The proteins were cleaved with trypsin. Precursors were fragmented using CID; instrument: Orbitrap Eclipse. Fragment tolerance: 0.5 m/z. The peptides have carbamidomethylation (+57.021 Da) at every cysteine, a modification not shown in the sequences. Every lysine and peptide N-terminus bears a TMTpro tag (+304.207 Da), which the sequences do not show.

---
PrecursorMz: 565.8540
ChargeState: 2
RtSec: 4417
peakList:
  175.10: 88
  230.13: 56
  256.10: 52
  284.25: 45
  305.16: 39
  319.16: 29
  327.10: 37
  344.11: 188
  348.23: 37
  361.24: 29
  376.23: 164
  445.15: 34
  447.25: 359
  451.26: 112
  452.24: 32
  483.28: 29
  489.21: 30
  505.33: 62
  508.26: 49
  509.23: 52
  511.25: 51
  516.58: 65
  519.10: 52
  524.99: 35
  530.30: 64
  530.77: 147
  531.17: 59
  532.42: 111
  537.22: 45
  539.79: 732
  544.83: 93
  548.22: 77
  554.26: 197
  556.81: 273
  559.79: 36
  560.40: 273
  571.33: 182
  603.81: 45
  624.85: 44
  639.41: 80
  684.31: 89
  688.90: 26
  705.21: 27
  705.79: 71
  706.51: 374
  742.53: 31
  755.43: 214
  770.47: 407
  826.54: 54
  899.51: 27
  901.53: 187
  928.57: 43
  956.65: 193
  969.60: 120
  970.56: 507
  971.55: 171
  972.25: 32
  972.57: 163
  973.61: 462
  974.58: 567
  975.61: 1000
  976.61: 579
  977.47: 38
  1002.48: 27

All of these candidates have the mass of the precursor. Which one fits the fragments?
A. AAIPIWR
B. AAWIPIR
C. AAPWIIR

Candidate A, AAIPIWR. Match counts for b and y ions: 10 for A, 6 for B and 7 for C.

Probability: 99%
Assignments: {"175.10": "y1 +R", "361.24": "y2 +W", "571.33": "y4 +PI", "684.31": "y5 +I", "755.43": "y6 +A", "376.23": "b1 +A", "447.25": "b2 +A", "560.40": "b3 +I", "770.47": "b5 +PI", "956.65": "b6 +W", "344.11": "y2-NH3", "554.26": "y4-NH3", "639.41": "b4-H2O", "348.23": "a1", "532.42": "a3", "742.53": "a5", "928.57": "a6", "556.81": "prec-H2O++"}